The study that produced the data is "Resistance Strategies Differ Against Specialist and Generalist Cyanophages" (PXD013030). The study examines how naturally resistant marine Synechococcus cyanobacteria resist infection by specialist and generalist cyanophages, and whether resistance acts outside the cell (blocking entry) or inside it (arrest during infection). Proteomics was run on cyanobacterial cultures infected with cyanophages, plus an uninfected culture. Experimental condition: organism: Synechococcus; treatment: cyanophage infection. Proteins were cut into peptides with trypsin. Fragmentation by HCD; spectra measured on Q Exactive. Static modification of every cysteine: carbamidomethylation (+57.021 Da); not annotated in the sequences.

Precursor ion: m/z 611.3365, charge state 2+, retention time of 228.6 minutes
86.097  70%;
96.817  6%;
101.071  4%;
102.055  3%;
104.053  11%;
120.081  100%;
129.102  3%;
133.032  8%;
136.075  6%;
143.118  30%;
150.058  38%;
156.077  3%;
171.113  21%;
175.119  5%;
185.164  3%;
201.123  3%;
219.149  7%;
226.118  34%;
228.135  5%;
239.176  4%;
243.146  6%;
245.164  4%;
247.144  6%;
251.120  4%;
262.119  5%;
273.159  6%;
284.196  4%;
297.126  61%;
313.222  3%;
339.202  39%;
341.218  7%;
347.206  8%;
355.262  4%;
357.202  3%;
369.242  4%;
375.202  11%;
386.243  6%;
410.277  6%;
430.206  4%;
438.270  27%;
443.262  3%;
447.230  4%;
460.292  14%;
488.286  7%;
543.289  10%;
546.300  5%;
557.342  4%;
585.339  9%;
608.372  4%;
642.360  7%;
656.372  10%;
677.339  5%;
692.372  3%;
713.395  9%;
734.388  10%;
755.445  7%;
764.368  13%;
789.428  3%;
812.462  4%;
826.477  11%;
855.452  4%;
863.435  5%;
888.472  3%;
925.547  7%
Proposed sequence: GILGFPQIVFM [0.99]
Molecular formula: C60H92N12O13S | Precursor error: -3.5 ppm | Share of listed intensity explained: 72% | Cleavages seen: 9 of 10 | Measured neutral mass: 1220.658 Da | Residues the ladder does not order: G1-I2
Annotated peaks: 150.058 = y1, 297.126 = y2, 734.388 = y6, 171.113 = b2, 284.196 = b3, 341.218 = b4, 488.286 = b5, 585.339 = b6, 713.395 = b7, 826.477 = b8, 925.547 = b9, 143.118 = a2, 313.222 = a4, 460.292 = a5, 557.342 = a6, 219.149 = VF-28 internal, 226.118 = PQ internal, 247.144 = VF internal, 339.202 = PQI internal, 430.206 = GFPQ internal, 438.270 = PQIV internal, 86.097 = immonium L/I, 101.071 = immonium Q, 104.053 = immonium M, 120.081 = immonium F